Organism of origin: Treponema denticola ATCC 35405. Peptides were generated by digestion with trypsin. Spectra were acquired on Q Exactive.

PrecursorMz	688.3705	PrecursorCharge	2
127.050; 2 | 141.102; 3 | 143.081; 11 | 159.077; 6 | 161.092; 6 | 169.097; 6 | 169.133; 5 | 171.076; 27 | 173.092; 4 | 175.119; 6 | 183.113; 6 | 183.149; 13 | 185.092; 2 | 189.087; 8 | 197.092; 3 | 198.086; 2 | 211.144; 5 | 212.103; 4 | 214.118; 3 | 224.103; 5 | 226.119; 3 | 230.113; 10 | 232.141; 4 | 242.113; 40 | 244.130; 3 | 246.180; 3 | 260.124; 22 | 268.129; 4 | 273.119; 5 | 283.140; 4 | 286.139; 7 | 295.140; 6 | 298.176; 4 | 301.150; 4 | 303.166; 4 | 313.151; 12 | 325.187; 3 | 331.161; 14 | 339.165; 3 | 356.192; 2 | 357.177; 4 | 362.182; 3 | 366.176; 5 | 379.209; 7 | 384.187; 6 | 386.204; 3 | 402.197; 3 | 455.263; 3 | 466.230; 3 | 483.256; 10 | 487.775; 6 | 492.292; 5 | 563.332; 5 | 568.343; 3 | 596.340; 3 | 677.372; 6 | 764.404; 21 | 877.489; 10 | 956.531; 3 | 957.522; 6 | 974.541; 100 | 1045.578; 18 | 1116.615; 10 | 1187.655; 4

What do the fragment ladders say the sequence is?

With a charge of 2+, the precursor at m/z 688.3705 amounts to 1374.726 Da as a neutral molecule.

The y-ion series, read from the C-terminus, with a start of 19.018 (water plus a proton):
y1 175.119: +156.101 = R
y2 232.141: +57.022 = G
y3 379.209: +147.068 = F
y4 492.292: +113.083 = L/I
y5 563.332: +71.040 = A
y6 677.372: +114.040 = N
y7 764.404: +87.032 = S
y8 877.489: +113.085 = L/I
y9 974.541: +97.052 = P
y10 1045.578: +71.037 = A
y11 1116.615: +71.037 = A
y12 1187.655: +71.040 = A
Intact peptide (MH+) less the final y ion: 188.08 = maybe G + M, or S + T; order not shown

b series, N-terminal residue first, counted from a proton (1.007):
b2 189.087: +188.080 = maybe G + M, or S + T; order not shown
b3 260.124: +71.037 = A
b4 331.161: +71.037 = A
b5 402.197: +71.036 = A

So far the sequence reads (188.080 Da)AAAPLSNALFGR, with masses in place of the unread parts. Read L as L or I.

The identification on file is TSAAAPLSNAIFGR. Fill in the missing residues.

TS accounts for the 188.080 gap (calc. 188.080).
Total: 1374.726 Da calculated, 1374.726 Da from the precursor.

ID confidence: 99%
Annotation:
  175.119 y1
  232.141 y2
  379.209 y3
  492.292 y4
  563.332 y5
  677.372 y6
  764.404 y7
  877.489 y8
  974.541 y9
  487.775 y9²⁺
  1045.578 y10
  1116.615 y11
  1187.655 y12
  189.087 b2
  260.124 b3
  331.161 b4
  402.197 b5
  362.182 y3-NH3
  956.531 y9-H2O
  957.522 y9-NH3
  171.076 b2-H2O
  242.113 b3-H2O
  313.151 b4-H2O
  384.187 b5-H2O
  161.092 a2
  303.166 a4
  141.102 int(AP-CO)
  143.081 int(AA)
  159.077 int(SA)
  169.097 int(AP)
  183.149 int(PL-CO)
  211.144 int(PL)
  212.103 int(SAA-H2O)
  214.118 int(AAA)
  230.113 int(SAA)
  273.119 int(SNA)
  298.176 int(PLS)
  301.150 int(SAAA)
  386.204 int(LSNA)
  483.256 int(PLSNA)
  596.340 int(PLSNAI)